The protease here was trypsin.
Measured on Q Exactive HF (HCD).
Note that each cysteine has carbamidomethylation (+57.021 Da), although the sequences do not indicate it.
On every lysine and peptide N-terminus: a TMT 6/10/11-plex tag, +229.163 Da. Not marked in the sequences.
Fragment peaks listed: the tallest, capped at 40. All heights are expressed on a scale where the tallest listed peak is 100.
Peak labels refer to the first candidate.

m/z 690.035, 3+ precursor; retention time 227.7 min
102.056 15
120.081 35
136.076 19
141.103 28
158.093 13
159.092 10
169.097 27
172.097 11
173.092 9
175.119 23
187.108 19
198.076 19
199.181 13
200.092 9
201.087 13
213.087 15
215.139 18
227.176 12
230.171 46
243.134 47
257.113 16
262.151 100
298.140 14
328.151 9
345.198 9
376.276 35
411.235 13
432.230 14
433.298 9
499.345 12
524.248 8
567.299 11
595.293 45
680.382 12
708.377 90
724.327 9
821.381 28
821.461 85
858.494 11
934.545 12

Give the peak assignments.
E immonium 102.056 | F immonium 120.081 | Y immonium 136.076 | int. PA-CO 141.103 | y1-NH3 158.093 | int. PA 169.097 | int. EA-CO 173.092 | y1 175.119 | int. LI-CO 199.181 | int. EA 201.087 | int. LE-CO 215.139 | int. LI 227.176 | tag ion 230.171 | int. LE 243.134 | y2 262.151 | int. PAE 298.140 | b1 345.198 | b2 432.230 | y4 524.248 | a3 567.299 | b3 595.293 | a4 680.382 | b4 708.377 | y6 724.327 | y7 821.381 | b5 821.461 | b6 934.545

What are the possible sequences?
1. DSYLILEALPAEFDSR 99%

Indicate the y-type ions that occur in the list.
y1, y2, y4, y6 and y7.

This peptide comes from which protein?
AAA+ ATPase domain-containing protein (EMIHUDRAFT_428621, R1D674), residues 157 to 172.

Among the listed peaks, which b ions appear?
b1, b2, b3, b4, b5 and b6.

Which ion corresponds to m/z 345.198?
m/z 345.198 is due to b1, that is, the first residue (D), charge 1+.